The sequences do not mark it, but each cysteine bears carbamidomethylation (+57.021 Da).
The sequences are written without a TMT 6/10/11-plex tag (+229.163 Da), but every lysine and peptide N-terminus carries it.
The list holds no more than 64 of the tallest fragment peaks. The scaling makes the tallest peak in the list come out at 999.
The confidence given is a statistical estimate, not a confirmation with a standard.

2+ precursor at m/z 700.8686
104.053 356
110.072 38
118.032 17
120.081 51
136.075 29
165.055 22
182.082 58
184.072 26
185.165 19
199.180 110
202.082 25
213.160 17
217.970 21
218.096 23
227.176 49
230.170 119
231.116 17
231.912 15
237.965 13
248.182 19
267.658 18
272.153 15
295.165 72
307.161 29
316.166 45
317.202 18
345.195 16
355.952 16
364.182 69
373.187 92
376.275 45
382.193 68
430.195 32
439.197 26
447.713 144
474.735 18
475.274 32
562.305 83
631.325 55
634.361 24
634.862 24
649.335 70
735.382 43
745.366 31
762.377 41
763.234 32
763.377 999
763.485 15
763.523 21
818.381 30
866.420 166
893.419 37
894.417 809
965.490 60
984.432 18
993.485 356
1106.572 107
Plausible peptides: {"STGSSNMVLLY": "secure, 99%"}
Modifications: only the fixed ones | Theoretical neutral mass: 1399.7220 Da | Explained intensity: 77% | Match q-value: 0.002 | Protein: Prostaglandin-H2 D-isomerase (PTGDS, A0A8V1A8R1) | Residues: 133-143 | Neutral mass: 1399.723 Da | Specificity: one end was not made by the enzyme | Order not shown by the fragments: T2-G3
Fragment ions: 182.08 = y1, 295.17 = y2, 317.20 = b1, 475.27 = b3, 562.31 = b4, 649.34 = b5, 763.38 = b6, 894.42 = b7, 993.49 = b8, 1106.57 = b9, 735.38 = y6-17, 631.33 = b5-18, 745.37 = b6-18, 866.42 = a7, 965.49 = a8, 184.07 = internal SN-18, 185.17 = internal VL-28, 199.18 = internal LL-28, 202.08 = internal SN, 213.16 = internal VL, 227.18 = internal LL, 231.12 = internal MV, 104.05 = immonium M, 136.08 = immonium Y, 230.17 = intact tag

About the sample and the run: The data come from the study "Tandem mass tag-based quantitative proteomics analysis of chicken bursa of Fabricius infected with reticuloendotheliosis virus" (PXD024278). The sample analysed here came from Gallus gallus. The sample: strain: specific-pathogen-free chicken; material: bursa of Fabricius; fraction: 5. Enzyme: trypsin. Note that the data were acquired on Q Exactive Plus with HCD fragmentation.